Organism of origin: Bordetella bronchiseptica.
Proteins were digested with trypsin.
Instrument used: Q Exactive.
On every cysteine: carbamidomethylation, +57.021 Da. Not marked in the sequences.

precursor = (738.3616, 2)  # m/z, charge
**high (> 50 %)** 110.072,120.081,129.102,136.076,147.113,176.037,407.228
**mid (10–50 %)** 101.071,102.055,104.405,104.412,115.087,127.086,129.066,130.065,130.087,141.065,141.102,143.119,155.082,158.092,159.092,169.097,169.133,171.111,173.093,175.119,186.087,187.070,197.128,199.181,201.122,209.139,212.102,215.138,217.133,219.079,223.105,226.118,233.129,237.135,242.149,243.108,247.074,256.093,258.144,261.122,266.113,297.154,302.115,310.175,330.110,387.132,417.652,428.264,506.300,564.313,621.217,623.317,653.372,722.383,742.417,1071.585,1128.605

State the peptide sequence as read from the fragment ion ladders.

The neutral mass of the precursor (m/z 738.3616, 2+) is 1474.709 Da.

y ladder (C-terminus first), start = water + proton (19.018):
y1 147.113: +128.095 = K
y2 310.175: +163.062 = Y
y3 407.228: +97.053 = P
y4 506.300: +99.072 = V
y6 742.417: +236.117 = a gap that could be H + V
y? 1071.585: +329.168 = residues left unassigned
y? 1128.605: +57.020 = G
What is left from the last y ion to MH+: 347.11 = residues left unassigned

From a start of one proton (1.007), the b ions read from the N-terminal end:
b1 176.037: +175.030 = M(+15.99) with the terminal +27.99
b2 247.074: +71.037 = A
b? 621.217: +374.143 = residues left unassigned

Across the two ladders, b 247.074 to the complement of y 1128.605: 101.04 = T
Across the two ladders, b 621.217 to the complement of y 1071.585: 216.08 = a gap that could be D + T, or E + S
Across the two ladders, b 621.217 to the complement of y 742.417: 113.09 = L/I

Putting the steps together: [Formyl]-M[Oxidation]ATG<gap 216.08>L<gap 236.117>VPYK. This is not a full sequence. L is written for L/I.

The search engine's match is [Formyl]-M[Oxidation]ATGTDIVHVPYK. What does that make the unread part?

The gap of 216.08 is TD, calculated 216.075.
The gap of 236.117 is VH, calculated 236.127.
Its calculated mass is 1474.713 Da, and the precursor gives 1474.709.

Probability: 90%
Labelled peaks: 110.072 -> H immonium | 129.102 -> y1-H2O | 130.087 -> y1-NH3 | 136.076 -> Y immonium | 147.113 -> y1 | 176.037 -> b1 | 219.079 -> a2 | 247.074 -> b2 | 310.175 -> y2 | 330.110 -> b3-H2O | 387.132 -> b4-H2O | 407.228 -> y3 | 506.300 -> y4 | 621.217 -> b6 | 742.417 -> y6 | 1071.585 -> y9 | 1128.605 -> y10